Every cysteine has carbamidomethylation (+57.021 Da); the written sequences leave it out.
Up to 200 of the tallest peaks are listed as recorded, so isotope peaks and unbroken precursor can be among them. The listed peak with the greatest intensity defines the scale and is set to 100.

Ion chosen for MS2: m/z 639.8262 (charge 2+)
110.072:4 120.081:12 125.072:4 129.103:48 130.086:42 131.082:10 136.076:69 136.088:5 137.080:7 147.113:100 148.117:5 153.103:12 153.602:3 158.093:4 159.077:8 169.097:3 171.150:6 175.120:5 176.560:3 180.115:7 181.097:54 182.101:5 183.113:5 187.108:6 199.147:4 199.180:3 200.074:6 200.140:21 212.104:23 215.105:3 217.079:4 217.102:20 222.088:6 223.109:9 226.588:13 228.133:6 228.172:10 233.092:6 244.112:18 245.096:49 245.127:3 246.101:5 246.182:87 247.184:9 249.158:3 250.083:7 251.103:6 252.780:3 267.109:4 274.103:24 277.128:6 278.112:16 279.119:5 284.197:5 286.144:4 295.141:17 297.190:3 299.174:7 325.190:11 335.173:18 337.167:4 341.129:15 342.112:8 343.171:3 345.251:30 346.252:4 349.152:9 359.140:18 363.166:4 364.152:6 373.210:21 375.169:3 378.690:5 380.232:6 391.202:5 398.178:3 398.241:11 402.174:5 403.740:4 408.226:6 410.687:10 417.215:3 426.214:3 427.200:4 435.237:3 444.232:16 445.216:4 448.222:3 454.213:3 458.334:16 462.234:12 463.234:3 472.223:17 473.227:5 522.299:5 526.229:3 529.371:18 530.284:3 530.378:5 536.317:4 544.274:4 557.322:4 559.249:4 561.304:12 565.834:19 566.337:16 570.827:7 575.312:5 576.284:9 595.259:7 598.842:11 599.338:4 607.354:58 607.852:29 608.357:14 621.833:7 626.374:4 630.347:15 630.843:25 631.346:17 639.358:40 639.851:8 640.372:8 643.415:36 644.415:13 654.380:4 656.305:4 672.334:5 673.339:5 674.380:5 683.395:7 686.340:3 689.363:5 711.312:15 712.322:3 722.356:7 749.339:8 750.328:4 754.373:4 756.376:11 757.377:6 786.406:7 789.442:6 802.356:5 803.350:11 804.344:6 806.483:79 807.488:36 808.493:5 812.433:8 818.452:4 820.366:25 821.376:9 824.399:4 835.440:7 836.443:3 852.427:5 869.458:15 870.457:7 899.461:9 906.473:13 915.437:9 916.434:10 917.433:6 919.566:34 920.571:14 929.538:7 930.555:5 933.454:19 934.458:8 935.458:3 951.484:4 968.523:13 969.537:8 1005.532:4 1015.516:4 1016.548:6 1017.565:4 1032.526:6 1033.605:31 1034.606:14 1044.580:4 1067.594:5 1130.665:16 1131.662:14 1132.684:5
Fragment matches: y1 +K 147.113, y3 +PE 373.210, y6 +FMA 722.356, y7 +I 835.440, y8 +A 906.473, b2 +SA 159.077, b3 +D 274.103, y1-H2O 129.103, y1-NH3 130.086, a2 131.082, imm F 120.081, y1 M+1 148.117, y7 M+1 836.443
Leading candidate: SADVAIFMAPEK
Posterior probability: 0.90
Formula: C57H91N13O18S
Share of listed intensity explained: 14%
Bonds covered: 7 of 11
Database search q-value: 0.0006
From protein: (thale cress) hypothetical protein (At3g20680, A0A384KMG1)
Measured neutral mass: 1277.638 Da
Likely co-fragmented peptide: M(ox)PNIYNALVVK [z=2] - b2 245.096, y2 246.182, y3 345.251, b3 359.140, y4 458.334, b4 472.223, y5 529.371, y6 643.415, y7 806.483, b7 820.366, y8 919.566, b8 933.454, b9 1032.526, y9 1033.605, y10 1130.665

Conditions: Source species: Arabidopsis thaliana. The protease used was trypsin. MS instrument: Orbitrap Exploris 240 | fragmentation: HCD.